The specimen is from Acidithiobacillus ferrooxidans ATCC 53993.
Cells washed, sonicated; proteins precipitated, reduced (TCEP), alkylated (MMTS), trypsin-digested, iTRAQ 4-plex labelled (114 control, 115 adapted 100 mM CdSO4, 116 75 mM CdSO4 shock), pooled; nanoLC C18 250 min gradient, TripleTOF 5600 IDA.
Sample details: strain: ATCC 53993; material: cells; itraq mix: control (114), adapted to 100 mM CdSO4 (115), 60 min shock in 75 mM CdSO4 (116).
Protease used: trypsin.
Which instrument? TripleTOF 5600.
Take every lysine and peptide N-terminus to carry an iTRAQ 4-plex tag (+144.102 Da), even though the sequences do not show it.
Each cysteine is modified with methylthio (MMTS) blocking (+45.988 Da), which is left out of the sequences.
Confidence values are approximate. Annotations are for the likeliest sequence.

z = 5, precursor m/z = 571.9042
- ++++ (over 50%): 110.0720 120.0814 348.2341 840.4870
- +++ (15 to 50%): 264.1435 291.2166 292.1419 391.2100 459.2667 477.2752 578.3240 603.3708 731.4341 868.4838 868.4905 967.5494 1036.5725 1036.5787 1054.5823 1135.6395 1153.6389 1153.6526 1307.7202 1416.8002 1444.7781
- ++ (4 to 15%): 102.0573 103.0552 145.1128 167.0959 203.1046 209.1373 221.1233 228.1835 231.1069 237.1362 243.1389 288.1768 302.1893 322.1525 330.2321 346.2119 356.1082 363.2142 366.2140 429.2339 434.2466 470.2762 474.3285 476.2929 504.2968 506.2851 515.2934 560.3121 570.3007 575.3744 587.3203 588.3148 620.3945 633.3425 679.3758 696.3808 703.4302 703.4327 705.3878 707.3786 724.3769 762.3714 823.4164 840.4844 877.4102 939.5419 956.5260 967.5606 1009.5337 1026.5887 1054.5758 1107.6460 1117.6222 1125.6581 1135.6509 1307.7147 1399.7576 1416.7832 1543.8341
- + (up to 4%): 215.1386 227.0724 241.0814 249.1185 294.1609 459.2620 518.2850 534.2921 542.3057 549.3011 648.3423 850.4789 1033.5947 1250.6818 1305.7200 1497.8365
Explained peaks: y1 +K 291.2166; y2 +G 348.2341; y3 +E 477.2752; y4 +T 578.3240; b2 +GK 474.3285; b3 +E 603.3708; b3^2 302.1893; b4 +Q 731.4341; b4^2 366.2140; b5 +H 868.4905; b6 +V 967.5606; b7 +S 1054.5823; b8 +V 1153.6526; b10 +PG 1307.7202; b11 +H 1444.7781; b12 +V 1543.8341; b12^3 515.2934; y3-H2O 459.2667; y4-H2O 560.3121; y5-H2O 707.3786; b5-H2O 850.4789; b7-H2O 1036.5787; b8-H2O 1135.6509; a3 575.3744; a4 703.4327; a5 840.4870; a7 1026.5887; a8 1125.6581; a11 1416.7832; internal PGH 292.1419; internal VPGH 391.2100; imm H 110.0720; imm F 120.0814
Top hit: GKEQHVSVPGHVIEEDTFTEGK
How sure: very strong
Other possibilities: none
Chemical formula: C117[13C]9H199N32[15N]3O40 | Bonds covered: 14 of 21 | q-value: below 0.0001 | Source protein: Glutamine synthetase (glnA, P07804) | Residues: 29-50 | Protein's organism: Acidithiobacillus ferrooxidans | Order taken from the database: G1-K2, P9-G10, I13-F18